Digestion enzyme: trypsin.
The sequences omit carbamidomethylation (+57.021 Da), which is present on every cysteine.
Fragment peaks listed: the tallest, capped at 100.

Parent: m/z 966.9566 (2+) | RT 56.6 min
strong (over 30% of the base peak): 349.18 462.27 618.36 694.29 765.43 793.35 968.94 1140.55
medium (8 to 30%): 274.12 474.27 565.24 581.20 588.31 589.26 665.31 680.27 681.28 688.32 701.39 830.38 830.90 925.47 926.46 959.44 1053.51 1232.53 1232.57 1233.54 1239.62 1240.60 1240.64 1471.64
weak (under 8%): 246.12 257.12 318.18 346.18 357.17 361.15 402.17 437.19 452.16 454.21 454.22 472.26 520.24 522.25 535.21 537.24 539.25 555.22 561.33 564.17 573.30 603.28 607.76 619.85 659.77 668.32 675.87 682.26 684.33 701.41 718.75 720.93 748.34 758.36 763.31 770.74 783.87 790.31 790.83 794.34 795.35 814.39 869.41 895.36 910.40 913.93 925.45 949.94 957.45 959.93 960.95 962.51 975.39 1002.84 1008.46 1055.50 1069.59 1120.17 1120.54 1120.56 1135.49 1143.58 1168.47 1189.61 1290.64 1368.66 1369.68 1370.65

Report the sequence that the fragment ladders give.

Precursor m/z 966.9566 at 2+ works out to 1931.899 Da neutral mass.

The y series is read from the C-terminus and starts from water plus a proton (19.018):
y? 349.18: +330.16 = a gap that this step does not resolve
y? 462.27: +113.09 = L/I
y? 561.33: +99.06 = V
y? 618.36: +57.03 = G
y? 765.43: +147.07 = F
y? 925.45: +160.02 = C(+57.02)
y? 1053.51: +128.06 = Q
y? 1140.55: +87.04 = S
y? 1239.62: +99.07 = V
y? 1368.66: +129.04 = E
What is left from the last y ion to MH+: 564.25 = a gap that this step does not resolve

The b-ion series, read from the N-terminus, with a start of 1.007 (one proton):
b2 274.12: +273.11 = a gap that fits C(+57.02) + L/I, or S + W (order open)
b3 437.19: +163.07 = Y
b4 565.24: +128.05 = Q
b5 694.29: +129.05 = E
b6 793.35: +99.06 = V
b? 1168.47: +375.12 = a gap that this step does not resolve
b? 1471.64: +303.17 = a gap that fits F + R (order open)

What the steps support is {273.11}YQEVSQCFGVL{330.16}; they leave the rest open. Mass does not tell L from I, so L stands for either.

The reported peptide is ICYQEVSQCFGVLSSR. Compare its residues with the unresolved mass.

273.11: IC[Carbamidomethyl], 273.115 by calculation
330.16: SSR, 330.165 by calculation
The peptide's calculated mass is 1931.887 Da.

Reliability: 99%
What each peak is: 349.18 [y3] | 462.27 [y4] | 561.33 [y5] | 618.36 [y6] | 765.43 [y7] | 925.45 [y8] | 1053.51 [y9] | 1140.55 [y10] | 1239.62 [y11] | 1368.66 [y12] | 830.38 [y14^2] | 910.40 [y15^2] | 274.12 [b2] | 437.19 [b3] | 565.24 [b4] | 694.29 [b5] | 793.35 [b6] | 1008.46 [b8] | 1168.47 [b9] | 1471.64 [b12] | 454.22 [y8-H2O^2] | 246.12 [a2] | 452.16 [CYQ internal] | 520.24 [YQEV internal] | 581.20 [CYQE internal]